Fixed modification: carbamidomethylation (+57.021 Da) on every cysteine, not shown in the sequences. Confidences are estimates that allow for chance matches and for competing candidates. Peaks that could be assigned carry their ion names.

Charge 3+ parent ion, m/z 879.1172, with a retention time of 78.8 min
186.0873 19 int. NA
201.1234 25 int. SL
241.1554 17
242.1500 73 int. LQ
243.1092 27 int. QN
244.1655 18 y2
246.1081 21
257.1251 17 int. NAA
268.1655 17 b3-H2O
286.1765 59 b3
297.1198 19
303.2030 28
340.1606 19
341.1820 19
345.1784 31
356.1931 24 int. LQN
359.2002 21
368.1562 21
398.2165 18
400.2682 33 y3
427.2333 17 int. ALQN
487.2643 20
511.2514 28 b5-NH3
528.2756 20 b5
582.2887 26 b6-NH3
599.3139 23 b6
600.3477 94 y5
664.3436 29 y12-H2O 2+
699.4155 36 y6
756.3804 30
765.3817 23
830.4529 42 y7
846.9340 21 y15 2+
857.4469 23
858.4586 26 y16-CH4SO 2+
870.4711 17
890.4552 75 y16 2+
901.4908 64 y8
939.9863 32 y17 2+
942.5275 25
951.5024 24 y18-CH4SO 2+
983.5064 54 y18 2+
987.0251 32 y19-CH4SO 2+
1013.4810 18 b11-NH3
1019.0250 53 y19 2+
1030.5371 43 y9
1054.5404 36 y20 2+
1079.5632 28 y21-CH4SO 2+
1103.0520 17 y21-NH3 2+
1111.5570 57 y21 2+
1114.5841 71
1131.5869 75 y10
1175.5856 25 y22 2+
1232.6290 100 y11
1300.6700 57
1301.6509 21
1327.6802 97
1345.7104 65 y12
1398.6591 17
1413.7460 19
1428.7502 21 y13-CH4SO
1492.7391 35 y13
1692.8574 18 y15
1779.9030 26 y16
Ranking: {"TALQNAASVSSLM[Oxidation]LTTEAMVAERPK": 0.99}
PTMs: oxidation on M13; Chemical formula: C110H191N31O39S2; Calculated monoisotopic mass: 2634.3357 Da; Precursor mass error: -2.2 ppm; Matched intensity: 71%; From protein: Chaperonin GroEL 2 (groEL2, Q1D2S1); Position in protein: 500-524; Neutral mass: 2634.330 Da; Stretches of unproven order: T1-L3, S11-L12, A21-E22, P24-K25
Probable co-eluting peptide: SSAVLWGDGASAAILSPR/2 at m/z 879.46, with 246.1081 -> b3, 345.1784 -> b4, 1114.5841 -> y12, 1300.6700 -> y13, 1413.7460 -> y14

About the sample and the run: The sample material stems from Myxococcus xanthus DK 1622. Conditions of this sample: strain: DK1622 derivative. Proteolysis was carried out with trypsin. Spectrometer: Q Exactive.